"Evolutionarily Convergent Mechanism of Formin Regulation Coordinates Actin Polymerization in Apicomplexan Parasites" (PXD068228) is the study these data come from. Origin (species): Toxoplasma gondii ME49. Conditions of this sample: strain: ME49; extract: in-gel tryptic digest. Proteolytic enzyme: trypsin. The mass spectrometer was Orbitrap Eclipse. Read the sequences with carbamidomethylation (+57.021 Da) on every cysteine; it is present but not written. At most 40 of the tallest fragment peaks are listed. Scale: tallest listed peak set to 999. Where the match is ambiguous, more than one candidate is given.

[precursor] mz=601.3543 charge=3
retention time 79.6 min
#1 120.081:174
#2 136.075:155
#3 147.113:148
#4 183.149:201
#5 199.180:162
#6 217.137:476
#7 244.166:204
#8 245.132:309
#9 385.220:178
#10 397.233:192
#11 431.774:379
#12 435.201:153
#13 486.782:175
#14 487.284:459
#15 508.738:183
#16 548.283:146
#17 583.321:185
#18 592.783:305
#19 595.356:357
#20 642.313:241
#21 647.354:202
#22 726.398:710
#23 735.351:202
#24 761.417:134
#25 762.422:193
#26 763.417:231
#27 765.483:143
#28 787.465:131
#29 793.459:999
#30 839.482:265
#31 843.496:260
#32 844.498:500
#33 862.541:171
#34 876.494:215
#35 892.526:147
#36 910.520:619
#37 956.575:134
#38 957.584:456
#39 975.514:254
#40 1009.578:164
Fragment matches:
| m/z | ion |
|---|---|
| 147.113 | y1 +K |
| 583.321 | y5 |
| 793.459 | y7 +PL |
| 397.233 | y7^2 |
| 892.526 | y8 +V |
| 385.220 | b3 +RID |
| 595.356 | b5 +PL |
| 726.398 | b6 +M |
| 839.482 | b7 +L |
| 910.520 | b8 +A |
| 548.283 | int PLHEA |
| 647.354 | int PLHEAV |
Candidate sequences:
#1 RIDPLMLAVPLHEAVK, probability 90%
Molecular formula: C82H140N22O21S
Calculated mass: 1801.0284 Da
Precursor error: +7.0 ppm
Share of listed intensity explained: 38%
Bonds covered: 8 of 15
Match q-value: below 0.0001
Source protein: Suppressor of forked domain-containing protein (TGME49_230010, S8GB64)
Location: 374-389
Taxon: Toxoplasma gondii
Measured neutral mass: 1801.041 Da
Order not fixed by the main ion series: R1-D3, P4-L5, P10-L11, H12-V15